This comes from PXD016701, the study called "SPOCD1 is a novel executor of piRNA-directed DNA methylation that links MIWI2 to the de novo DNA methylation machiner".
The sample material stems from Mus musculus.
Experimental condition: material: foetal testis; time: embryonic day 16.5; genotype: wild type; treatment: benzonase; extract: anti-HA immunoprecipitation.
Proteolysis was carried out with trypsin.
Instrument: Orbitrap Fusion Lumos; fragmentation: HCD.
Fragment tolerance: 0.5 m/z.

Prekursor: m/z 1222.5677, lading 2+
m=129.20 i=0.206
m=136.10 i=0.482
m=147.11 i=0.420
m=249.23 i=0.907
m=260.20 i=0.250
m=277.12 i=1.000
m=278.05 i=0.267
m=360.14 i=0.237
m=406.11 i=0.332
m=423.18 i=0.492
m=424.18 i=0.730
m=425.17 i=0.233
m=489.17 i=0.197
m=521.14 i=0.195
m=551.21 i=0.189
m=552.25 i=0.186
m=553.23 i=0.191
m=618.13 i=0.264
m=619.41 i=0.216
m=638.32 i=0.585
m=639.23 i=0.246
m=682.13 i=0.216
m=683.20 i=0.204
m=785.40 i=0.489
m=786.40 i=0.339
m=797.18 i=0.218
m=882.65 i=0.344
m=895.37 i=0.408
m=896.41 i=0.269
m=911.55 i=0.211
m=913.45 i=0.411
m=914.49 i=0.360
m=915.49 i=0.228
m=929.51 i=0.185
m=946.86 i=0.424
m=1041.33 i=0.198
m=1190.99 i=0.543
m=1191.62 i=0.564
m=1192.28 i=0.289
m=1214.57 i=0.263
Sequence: YLM(+15.99)EEDEDAYKKQFSQYIK (0.99)
Molecular formula: C110H162N24O37S | Share of listed intensity explained: 51% | Backbone bonds with an ion: 13 of 18 | Protein's organism: Mus musculus
Peak identities:
| m/z | ion |
|---|---|
| 147.11 | y1 |
| 260.20 | y2 |
| 423.18 | y3 |
| 551.21 | y4 |
| 638.32 | y5 |
| 785.40 | y6 |
| 913.45 | y7 |
| 277.12 | b2 |
| 424.18 | b3 |
| 553.23 | b4 |
| 682.13 | b5 |
| 797.18 | b6 |
| 1041.33 | b8 |
| 406.11 | b3-H2O |
| 249.23 | a2 |
| 425.17 | b3 isotope |
| 639.23 | y5 isotope |